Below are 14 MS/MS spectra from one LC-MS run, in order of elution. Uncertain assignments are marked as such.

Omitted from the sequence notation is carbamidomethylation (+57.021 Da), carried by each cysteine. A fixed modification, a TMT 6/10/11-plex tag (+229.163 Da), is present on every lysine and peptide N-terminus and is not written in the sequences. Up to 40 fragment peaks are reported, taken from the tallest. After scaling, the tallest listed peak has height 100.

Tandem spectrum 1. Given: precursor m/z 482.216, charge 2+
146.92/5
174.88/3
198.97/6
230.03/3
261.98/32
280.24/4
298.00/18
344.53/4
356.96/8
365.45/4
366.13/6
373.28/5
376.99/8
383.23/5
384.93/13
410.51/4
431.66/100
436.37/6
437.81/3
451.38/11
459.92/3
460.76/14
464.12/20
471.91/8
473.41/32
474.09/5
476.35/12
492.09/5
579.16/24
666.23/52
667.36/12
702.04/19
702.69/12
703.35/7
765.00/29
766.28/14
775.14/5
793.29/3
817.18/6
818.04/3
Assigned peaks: no ion series assigned
Candidate peptides: not identified

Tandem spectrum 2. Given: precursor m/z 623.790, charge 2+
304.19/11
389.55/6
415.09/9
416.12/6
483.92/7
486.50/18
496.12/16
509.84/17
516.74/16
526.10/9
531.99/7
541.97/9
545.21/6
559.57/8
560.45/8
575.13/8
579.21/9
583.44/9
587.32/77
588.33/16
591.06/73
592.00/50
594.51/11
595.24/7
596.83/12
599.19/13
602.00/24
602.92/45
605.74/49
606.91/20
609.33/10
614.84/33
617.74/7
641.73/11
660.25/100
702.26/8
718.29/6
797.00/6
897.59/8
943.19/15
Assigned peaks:
- 304.19: y2 +ER
- 587.32: y5 +GPE
- 702.26: y6 +D
- 545.21: b3 +GEE
- 660.25: b4 +D
- 415.09: y3-H2O
- 614.84: parent-H2O^2
- 588.33: y5 isotope
Candidate peptides:
#1 GEEDGPEER	less likely

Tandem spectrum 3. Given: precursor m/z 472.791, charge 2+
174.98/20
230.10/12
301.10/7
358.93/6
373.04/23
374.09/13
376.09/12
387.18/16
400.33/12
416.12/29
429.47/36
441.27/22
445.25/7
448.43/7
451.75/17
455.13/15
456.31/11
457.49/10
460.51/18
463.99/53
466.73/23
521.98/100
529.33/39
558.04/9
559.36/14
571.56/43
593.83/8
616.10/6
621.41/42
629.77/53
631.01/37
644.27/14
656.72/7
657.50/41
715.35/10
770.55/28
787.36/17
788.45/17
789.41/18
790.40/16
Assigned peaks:
- 174.98: y1 +R
- 644.27: y6
- 301.10: b1 +A
- 400.33: b2 +V
- 657.50: b5 +ADA
- 770.55: b6 +I
- 463.99: parent-H2O^2
Candidate peptides:
#1 AVADAIR	about even

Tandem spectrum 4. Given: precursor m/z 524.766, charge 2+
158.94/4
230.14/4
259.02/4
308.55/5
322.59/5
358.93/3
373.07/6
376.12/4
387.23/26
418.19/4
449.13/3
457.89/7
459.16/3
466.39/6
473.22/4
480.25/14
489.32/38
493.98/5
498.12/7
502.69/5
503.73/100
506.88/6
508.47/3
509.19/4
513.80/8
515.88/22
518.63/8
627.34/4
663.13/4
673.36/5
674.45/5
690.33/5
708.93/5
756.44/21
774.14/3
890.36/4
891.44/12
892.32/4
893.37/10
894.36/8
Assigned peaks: no ion series assigned
Candidate peptides: no reliable match

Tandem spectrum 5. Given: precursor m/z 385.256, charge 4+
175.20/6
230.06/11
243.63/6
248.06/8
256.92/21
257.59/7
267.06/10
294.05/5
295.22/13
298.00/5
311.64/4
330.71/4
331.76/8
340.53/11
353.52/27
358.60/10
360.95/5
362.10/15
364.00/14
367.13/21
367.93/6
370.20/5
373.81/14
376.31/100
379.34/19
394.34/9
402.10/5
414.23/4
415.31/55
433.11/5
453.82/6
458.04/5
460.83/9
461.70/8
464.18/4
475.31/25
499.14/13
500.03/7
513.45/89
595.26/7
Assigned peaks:
- 376.31: y1 +K
- 415.31: b3^2 +EKL
- 513.45: y2 or b5^2
Candidate peptides:
#1 EKLPVHK	more likely than not
#2 EKIPVHK	less likely
Leucine and isoleucine cannot be told apart here.

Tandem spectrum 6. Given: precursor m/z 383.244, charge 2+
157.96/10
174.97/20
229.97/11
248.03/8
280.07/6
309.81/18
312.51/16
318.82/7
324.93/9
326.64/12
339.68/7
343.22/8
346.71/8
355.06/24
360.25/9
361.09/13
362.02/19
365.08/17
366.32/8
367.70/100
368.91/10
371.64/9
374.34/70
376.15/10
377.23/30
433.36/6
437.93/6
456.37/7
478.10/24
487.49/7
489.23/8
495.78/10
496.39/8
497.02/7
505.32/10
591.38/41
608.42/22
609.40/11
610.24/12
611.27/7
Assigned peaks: no ion series assigned
Candidate peptides: unknown

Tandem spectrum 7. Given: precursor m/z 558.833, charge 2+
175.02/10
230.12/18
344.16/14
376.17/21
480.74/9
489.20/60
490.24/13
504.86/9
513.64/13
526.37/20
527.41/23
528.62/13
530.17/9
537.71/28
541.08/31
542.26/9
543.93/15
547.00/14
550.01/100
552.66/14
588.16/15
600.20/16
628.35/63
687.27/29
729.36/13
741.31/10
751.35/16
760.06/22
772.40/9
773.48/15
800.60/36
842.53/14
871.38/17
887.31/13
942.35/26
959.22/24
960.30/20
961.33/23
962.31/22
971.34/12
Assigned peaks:
- 175.02: y1 +R
- 687.27: y6
- 344.16: y6^2
- 800.60: y7 +L
- 942.35: b7
- 741.31: b5-NH3
- 550.01: parent-H2O^2
Candidate peptides:
#1 SLAQEALR	about even
#2 SLNDLGLR	less likely
More than one peptide fits the precursor and some of the fragments.

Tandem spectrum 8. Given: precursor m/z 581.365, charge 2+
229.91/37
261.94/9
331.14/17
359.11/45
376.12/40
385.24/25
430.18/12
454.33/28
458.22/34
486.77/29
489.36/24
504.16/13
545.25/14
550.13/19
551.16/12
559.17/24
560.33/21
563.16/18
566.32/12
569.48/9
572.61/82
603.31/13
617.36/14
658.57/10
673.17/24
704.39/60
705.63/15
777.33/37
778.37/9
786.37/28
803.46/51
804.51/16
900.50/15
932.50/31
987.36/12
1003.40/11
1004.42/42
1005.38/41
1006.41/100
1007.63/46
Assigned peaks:
- 376.12: y1 +K
- 489.36: y2 +L
- 560.33: y3 +A
- 617.36: y4 +G
- 704.39: y5 +S
- 803.46: y6 +V
- 359.11: b1 +E
- 458.22: b2 +V
- 545.25: b3 +S
- 673.17: b5 +GA
- 786.37: b6 +L
- 331.14: a1
- 430.18: a2
- 572.61: parent-H2O^2
- 804.51: y6 isotope
Candidate peptides:
#1 EVSGALK	highly likely
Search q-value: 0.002
Taxon: Mus musculus
Order not fixed by the main ion series: none

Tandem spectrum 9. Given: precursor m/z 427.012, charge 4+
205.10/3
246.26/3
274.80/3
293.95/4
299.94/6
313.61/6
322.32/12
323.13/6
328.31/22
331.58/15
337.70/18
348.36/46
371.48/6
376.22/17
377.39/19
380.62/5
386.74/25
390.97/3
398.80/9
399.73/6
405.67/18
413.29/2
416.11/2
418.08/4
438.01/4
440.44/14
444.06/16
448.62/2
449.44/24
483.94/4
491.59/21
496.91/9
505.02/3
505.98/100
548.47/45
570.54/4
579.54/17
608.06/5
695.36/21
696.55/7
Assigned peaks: no ion series assigned
Candidate peptides: none found

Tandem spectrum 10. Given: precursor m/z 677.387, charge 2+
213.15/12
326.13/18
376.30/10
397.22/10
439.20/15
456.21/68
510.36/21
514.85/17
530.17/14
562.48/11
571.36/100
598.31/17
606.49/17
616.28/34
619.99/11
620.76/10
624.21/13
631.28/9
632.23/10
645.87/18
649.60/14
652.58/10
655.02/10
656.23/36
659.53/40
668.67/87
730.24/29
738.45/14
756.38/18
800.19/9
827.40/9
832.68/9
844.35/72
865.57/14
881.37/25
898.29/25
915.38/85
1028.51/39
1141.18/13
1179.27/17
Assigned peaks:
- 376.30: y1 +K
- 624.21: y3 +TM[Oxidation]
- 898.29: y5 +CN
- 456.21: b2 +LI
- 616.28: b3 +C
- 730.24: b4 +N
- 881.37: y5-NH3
- 439.20: b2-NH3
- 598.31: b3-H2O
- 668.67: parent-H2O^2
Candidate peptides:
#1 LICNTM[Oxidation]K	about even

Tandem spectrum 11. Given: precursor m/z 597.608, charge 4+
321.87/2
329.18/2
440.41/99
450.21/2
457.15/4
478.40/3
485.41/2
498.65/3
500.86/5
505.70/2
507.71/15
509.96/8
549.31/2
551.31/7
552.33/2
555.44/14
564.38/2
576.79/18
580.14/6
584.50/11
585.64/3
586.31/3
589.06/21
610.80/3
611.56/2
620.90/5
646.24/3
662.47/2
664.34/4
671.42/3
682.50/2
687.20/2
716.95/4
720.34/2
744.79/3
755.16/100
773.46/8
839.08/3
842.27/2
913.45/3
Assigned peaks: no ion series assigned
Candidate peptides: unidentified

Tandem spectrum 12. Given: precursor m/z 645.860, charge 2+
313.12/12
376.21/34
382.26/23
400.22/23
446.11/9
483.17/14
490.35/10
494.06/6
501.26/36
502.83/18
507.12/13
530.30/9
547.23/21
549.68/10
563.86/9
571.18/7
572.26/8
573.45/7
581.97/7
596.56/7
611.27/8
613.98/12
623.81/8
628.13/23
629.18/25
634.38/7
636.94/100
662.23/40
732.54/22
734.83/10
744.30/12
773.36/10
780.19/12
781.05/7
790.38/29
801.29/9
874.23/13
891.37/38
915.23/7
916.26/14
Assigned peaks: no ion series assigned
Candidate peptides: unidentified

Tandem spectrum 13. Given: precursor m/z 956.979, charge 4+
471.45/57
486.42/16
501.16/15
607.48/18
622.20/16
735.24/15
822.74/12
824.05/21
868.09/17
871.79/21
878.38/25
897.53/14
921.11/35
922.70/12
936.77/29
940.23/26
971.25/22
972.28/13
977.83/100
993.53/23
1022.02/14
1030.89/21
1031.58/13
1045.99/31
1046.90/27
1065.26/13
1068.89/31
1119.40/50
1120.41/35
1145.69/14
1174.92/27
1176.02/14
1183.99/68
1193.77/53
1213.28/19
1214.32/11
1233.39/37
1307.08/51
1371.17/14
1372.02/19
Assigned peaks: no ion series assigned
Candidate peptides: unknown

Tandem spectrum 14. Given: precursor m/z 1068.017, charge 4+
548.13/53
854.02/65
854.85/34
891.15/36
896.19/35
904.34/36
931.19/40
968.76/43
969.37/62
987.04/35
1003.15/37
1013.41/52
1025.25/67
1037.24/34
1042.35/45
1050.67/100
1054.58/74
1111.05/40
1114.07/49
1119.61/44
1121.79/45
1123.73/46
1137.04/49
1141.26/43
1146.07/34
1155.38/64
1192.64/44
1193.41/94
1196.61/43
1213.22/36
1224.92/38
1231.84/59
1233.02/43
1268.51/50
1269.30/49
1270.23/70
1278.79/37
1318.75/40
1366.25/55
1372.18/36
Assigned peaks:
- 548.13: y3 +GDK
- 1054.58: y17^2
- 1111.05: y18^2 +L
- 1196.61: y20^2 +GL
- 1231.84: y21^2 +A
- 1025.25: b17^2
Candidate peptides:
#1 QAIDDDCNQTGQMTAGLLDWPQGTFASQVTLEGDK	about even

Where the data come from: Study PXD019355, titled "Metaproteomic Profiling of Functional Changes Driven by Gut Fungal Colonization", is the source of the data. The sample was obtained from Mus musculus. Gnotobiotic mice were colonized with a bacterial consortium, a fungal consortium, both, or kept germ-free to study how gut fungi change the host proteome. Jejunal tissue was analysed with TMT 6-plex labelling, with several samples mixed in each run. Jejunal tissue lysed by bead-beating, trypsin digested, TMT 6-plex labelled, C18 nanoLC 120 min gradient, Orbitrap Fusion Lumos with MS2 and MS3 (SPS) acquisition. The sample: material: jejunal tissue. For digestion, trypsin was used. The fragmentation method was CID, and the measurements were made on Orbitrap Fusion Lumos. Fragment m/z values are accurate only to about 0.5.